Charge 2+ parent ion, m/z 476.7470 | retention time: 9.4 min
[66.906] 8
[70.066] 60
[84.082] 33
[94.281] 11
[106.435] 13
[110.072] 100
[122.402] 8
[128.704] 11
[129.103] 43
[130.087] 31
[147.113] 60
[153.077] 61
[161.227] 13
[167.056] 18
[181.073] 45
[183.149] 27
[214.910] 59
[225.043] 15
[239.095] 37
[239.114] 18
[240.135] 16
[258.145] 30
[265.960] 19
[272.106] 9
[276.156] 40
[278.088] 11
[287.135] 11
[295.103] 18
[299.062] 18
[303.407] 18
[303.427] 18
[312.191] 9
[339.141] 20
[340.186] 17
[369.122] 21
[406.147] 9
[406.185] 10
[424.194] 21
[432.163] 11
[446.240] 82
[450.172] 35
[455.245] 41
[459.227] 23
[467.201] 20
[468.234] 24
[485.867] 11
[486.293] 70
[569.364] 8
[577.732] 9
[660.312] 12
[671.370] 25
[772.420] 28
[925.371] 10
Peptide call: (carb)-HTGQPIEK
Probability: 90%
Molecular formula: C40H65N13O14
Theoretical neutral mass: 951.4774 Da
Share of listed intensity explained: 55%
Bonds covered: 6 of 7
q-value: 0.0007
Neutral mass: 951.479 Da
Matched peaks:
147.113	y1
276.156	y2
486.293	y4
671.370	y6
772.420	y7
181.073	b1
339.141	b3
467.201	b4
129.103	y1-H2O
130.087	y1-NH3
258.145	y2-H2O
450.172	b4-NH3
660.312	b6-NH3
153.077	a1
468.234	prec-NH3++
287.135	TGQ internal
340.186	PIE internal
70.066	imm. P
84.082	imm. K-NH3
110.072	imm. H

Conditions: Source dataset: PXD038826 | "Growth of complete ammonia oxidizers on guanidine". Sample source (organism): Candidatus Nitrospira inopinata. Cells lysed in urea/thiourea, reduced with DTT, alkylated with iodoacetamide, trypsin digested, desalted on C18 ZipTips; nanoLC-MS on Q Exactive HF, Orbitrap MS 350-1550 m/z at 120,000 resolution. The protein sample was treated with trypsin for digestion. Measured on Q Exactive HF (HCD).